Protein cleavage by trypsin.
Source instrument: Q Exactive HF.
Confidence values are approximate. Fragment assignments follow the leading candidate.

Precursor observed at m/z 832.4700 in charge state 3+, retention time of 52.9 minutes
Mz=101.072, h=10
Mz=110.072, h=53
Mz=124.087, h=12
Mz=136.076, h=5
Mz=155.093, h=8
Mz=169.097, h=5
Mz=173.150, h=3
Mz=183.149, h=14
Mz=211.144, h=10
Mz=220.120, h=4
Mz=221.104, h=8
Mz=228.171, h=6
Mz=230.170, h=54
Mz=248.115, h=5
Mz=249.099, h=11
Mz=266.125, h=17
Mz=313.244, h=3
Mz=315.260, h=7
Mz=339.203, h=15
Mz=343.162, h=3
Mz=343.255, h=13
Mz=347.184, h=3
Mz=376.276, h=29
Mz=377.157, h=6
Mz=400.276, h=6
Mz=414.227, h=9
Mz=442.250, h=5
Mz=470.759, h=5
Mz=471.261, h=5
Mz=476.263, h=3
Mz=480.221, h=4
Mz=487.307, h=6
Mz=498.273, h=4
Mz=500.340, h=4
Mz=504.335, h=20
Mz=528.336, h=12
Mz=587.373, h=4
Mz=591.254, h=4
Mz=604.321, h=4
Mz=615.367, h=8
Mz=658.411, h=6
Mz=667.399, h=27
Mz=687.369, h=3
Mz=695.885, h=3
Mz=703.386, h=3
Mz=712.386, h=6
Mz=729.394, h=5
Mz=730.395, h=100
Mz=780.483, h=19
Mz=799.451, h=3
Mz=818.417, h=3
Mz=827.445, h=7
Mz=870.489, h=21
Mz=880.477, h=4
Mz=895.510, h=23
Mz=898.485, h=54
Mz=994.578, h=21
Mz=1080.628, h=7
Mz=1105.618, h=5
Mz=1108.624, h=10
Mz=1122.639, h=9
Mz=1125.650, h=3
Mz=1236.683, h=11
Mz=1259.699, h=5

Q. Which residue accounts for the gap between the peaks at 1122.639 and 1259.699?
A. The spacing of 137.060 matches histidine (H), whose residue mass is 137.059.

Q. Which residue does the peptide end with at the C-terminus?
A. It is lysine (K).

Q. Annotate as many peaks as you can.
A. 376.276: y1+; 504.335: y2+; 667.399: y3+; 780.483: y4+; 895.510: y5+; 994.578: y6+; 1122.639: y7+; 1259.699: y8+; 799.451: y11++; 343.255: b1+; 400.276: b2+; 528.336: b3+; 615.367: b4+; 730.395: b5+; 827.445: b6+; 898.485: b7+; 1108.624: b9+; 1236.683: b10+; 687.369: b11++; 487.307: y2-NH3+; 1105.618: y7-NH3+; 712.386: b5-H2O+; 880.477: b7-H2O+; 315.260: a1+; 500.340: a3+; 587.373: a4+; 870.489: a7+; 1080.628: a9+; 169.097: int PA; 183.149: int PL-CO; 211.144: int PL; 266.125: int QH; 339.203: int PLQ; 343.162: int QVD; 476.263: int PLQH; 480.221: int HQVD; 604.321: int PLQHQ; 703.386: int PLQHQV; 101.072: immonium Q; 110.072: immonium H; 136.076: immonium Y; 230.170: intact tag

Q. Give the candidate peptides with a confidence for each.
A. (tmt)-LGQSDPAPLQHQVDIYQK(tmt) (90%)